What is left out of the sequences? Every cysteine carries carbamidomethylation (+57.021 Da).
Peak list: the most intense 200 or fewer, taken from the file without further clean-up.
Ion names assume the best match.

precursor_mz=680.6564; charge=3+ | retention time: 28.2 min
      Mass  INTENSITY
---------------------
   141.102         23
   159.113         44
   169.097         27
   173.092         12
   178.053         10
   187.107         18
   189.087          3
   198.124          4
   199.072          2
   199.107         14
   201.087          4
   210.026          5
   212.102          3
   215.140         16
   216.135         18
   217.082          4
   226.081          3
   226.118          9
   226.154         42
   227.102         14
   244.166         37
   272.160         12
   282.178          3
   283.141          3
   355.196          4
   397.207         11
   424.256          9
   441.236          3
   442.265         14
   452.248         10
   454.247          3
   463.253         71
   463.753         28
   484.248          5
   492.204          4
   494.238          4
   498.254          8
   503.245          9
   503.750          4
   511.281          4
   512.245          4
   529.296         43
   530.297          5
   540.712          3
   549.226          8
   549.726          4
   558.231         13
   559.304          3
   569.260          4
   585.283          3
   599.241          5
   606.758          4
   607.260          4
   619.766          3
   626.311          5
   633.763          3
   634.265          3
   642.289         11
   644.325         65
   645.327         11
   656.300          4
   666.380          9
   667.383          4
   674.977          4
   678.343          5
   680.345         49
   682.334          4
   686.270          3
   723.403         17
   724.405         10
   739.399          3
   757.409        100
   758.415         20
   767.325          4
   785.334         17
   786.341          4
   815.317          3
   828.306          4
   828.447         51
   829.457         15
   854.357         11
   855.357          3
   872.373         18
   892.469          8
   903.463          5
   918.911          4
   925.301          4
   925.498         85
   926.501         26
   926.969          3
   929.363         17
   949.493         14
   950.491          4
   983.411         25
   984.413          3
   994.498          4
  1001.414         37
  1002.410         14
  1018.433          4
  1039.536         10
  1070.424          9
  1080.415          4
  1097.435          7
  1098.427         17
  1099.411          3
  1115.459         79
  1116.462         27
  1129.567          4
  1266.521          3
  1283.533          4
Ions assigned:
244.166	y2+ +PK
442.265	y4+ +PT
529.296	y5+ +S
644.325	y6+ +D
757.409	y7+ +I
828.447	y8+ +A
925.498	y9+ +P
463.253	y9++
1039.536	y10+ +N
187.107	b2+ +SV
512.245	b5+ +TSH
569.260	b6+ +G
656.300	b7+ +S
785.334	b8+ +E
872.373	b9+ +S
1001.414	b10+ +E
1115.459	b11+ +N
558.231	b11++
606.758	b12++ +P
1283.533	b13+ +A
226.154	y2-H2O+
424.256	y4-H2O+
511.281	y5-H2O+
626.311	y6-H2O+
739.399	y7-H2O+
454.247	y9-H2O++
918.911	y18-NH3++
169.097	b2-H2O+
494.238	b5-H2O+
767.325	b8-H2O+
854.357	b9-H2O+
983.411	b10-H2O+
492.204	b10-H2O++
1097.435	b11-H2O+
1098.427	b11-NH3+
549.226	b11-H2O++
1266.521	b13-NH3+
633.763	b13-NH3++
159.113	a2+
484.248	a5+
674.977	prec-NH3+++
189.087	internal TS
199.072	internal SE-H2O
199.107	internal PT
212.102	internal NP
217.082	internal SE
282.178	internal PAI
283.141	internal NPA
397.207	internal PAID
463.753	y9++ M+1
530.297	y5+ M+1
549.726	b11-H2O++ M+1
607.260	b12++ M+1
634.265	b13-NH3++ M+1
645.327	y6+ M+1
758.415	y7+ M+1
786.341	b8+ M+1
829.457	y8+ M+1
855.357	b9-H2O+ M+1
926.501	y9+ M+1
984.413	b10-H2O+ M+1
1002.410	b10+ M+1
1116.462	b11+ M+1
First choice: SVTSHGSESENPAIDSPTPK - 0.99
Mods: none | Formula: C84H134N24O35 | Intensity explained: 74% | Source protein: Catalase-peroxidase (katG, A0A9R0NXZ1) | Organism: Amycolatopsis mediterranei | Cleavage: one end was not made by the enzyme | Order taken from the database: S1-V2, T3-H5, P17-T18, P19-K20

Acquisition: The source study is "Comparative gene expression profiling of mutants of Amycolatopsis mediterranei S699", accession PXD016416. Species sampled: Amycolatopsis mediterranei S699. The sample: material: cells. The protein sample was treated with trypsin for digestion. Tandem mass spectra were obtained on Q Exactive.